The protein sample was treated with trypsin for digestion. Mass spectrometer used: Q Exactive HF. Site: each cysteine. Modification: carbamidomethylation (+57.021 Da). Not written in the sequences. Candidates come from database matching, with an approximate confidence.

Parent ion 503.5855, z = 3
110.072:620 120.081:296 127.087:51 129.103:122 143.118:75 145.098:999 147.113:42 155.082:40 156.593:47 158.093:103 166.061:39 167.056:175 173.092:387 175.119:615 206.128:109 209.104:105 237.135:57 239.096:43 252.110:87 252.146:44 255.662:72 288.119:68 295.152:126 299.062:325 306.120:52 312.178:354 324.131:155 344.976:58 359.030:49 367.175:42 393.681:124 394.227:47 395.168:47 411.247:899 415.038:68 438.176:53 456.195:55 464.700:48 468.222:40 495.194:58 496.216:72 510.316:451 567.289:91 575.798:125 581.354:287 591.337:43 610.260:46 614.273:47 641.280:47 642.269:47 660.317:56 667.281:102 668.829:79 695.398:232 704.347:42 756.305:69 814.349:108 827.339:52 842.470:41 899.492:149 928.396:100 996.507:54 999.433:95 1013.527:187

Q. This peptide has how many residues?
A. A total of 14 residues.

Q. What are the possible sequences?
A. TADAHNGFNAVVHR
Probability: 99%

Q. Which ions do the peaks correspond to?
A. 110.07 immonium H, 120.08 immonium F, 145.10 a2, 155.08 b2-H2O, 156.59 y2^2, 158.09 y1-NH3, 173.09 b2, 175.12 y1, 206.13 y3^2, 209.10 int(AH), 237.14 int(VH), 252.11 int(HN), 255.66 y4^2, 288.12 b3, 295.15 y2-NH3, 312.18 y2, 324.13 int(DAH), 395.17 int(ADAH), 411.25 y3, 438.18 int(DAHN), 464.70 b9^2, 468.22 a5, 496.22 b5, 510.32 y4, 567.29 y10-NH3^2, 575.80 y10^2, 581.35 y5, 610.26 b6, 660.32 y12-NH3^2, 667.28 b7, 668.83 y12^2, 695.40 y6, 704.35 y13^2, 814.35 b8, 842.47 y7, 899.49 y8, 928.40 b9, 996.51 y9-NH3, 999.43 b10, 1013.53 y9

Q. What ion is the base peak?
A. m/z 145.098 is identified as a2, representing the first 2 residues (TA), charge 1+, minus CO.